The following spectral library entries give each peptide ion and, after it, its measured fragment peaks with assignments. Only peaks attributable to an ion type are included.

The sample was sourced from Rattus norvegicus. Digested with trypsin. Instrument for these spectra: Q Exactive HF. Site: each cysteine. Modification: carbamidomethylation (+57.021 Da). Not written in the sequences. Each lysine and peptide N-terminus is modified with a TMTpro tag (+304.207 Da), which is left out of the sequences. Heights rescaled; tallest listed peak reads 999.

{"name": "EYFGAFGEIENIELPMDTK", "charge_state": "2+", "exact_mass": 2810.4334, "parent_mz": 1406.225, "mz": [305.21, 434.26, 451.32, 552.37, 597.32, 667.39, 716.39, 744.39, 801.41, 844.45, 872.45, 877.48, 895.49, 1008.57, 1019.51, 1076.54, 1137.61, 1177.59, 1205.58, 1318.66, 1364.74, 1447.70, 1561.76, 1562.75, 1803.87, 1916.96, 2811.45], "height": [101, 210, 212, 318, 167, 119, 65, 174, 173, 79, 254, 53, 948, 208, 193, 79, 131, 58, 305, 144, 60, 123, 63, 80, 158, 88, 999], "ion": ["cleaved tag", "b1", "y1", "y2", "b2", "y3", "a3", "b3", "b4", "a5", "b5", "y5-H2O", "y5", "y6", "b6", "b7", "y7", "a8", "b8", "b9", "y9", "b10", "b11", "b11 iso1", "b13", "b14", "p"]}
Reliability: 0.99

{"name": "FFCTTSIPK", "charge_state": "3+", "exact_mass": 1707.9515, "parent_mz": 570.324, "mz": [120.08, 305.21, 424.29, 451.32, 452.28, 548.37, 599.35, 731.39, 759.38, 832.43, 842.42, 860.43, 943.47, 961.48, 1020.51, 1030.50, 1048.51], "height": [160, 59, 23, 209, 256, 999, 332, 45, 236, 21, 40, 83, 76, 43, 26, 233, 53], "ion": ["immonium F", "cleaved tag", "a1", "y1", "b1", "y2", "b2", "a3", "b3", "a4", "b4-H2O", "b4", "b5-H2O", "b5", "a6", "b6-H2O", "b6"]}
Reliability: 0.99

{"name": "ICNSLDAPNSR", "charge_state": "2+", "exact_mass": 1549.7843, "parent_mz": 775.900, "mz": [175.12, 305.21, 390.30, 418.30, 456.22, 473.25, 527.26, 544.28, 578.33, 659.31, 692.37, 766.89, 767.39, 779.40, 973.47, 1007.51, 1078.55, 1133.50, 1550.79], "height": [120, 102, 60, 129, 80, 92, 47, 999, 37, 38, 39, 31, 52, 49, 37, 327, 105, 161, 980], "ion": ["y1", "cleaved tag", "a1", "b1", "y4-NH3", "y4", "y5-NH3", "y5", "b2", "y6", "b3", "p-H2O²⁺", "p-NH3²⁺", "b4", "y9", "b6", "b7", "y10", "p"]}
Reliability: 0.99

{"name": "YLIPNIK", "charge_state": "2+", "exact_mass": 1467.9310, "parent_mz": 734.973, "mz": [212.10, 305.21, 325.19, 440.28, 451.32, 468.28, 553.37, 564.40, 581.36, 666.45, 678.45, 694.45, 758.47, 775.50, 888.58, 905.54, 1001.67, 1468.94], "height": [31, 85, 20, 94, 179, 336, 59, 82, 570, 95, 54, 519, 30, 999, 93, 44, 47, 314], "ion": ["int(PN)", "cleaved tag", "int(IPN)", "a1", "y1", "b1", "a2", "y2", "b2", "a3", "y3", "b3", "y4-NH3", "y4", "y5", "b5", "y6", "p"]}
Reliability: 0.99

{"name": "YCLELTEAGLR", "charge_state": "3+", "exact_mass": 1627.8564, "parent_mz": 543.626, "mz": [136.08, 158.09, 175.12, 197.13, 203.10, 215.14, 231.10, 243.13, 305.21, 328.20, 345.22, 399.23, 416.26, 440.28, 468.28, 527.29, 545.30, 600.31, 628.31, 646.35, 713.40, 741.39, 759.44, 842.44, 870.43, 888.48], "height": [83, 101, 276, 66, 62, 75, 68, 52, 136, 77, 135, 84, 435, 183, 699, 53, 352, 264, 999, 714, 171, 387, 535, 115, 481, 234], "ion": ["immonium Y", "y1-NH3", "y1", "int(LT-H2O)", "int(TE-CO)", "int(LT)", "int(TE)", "int(LE)", "cleaved tag", "y3-NH3", "y3", "y4-NH3", "y4", "a1", "b1", "y5-H2O", "y5", "a2", "b2", "y6", "a3", "b3", "y7", "a4", "b4", "y8"]}
Reliability: 0.99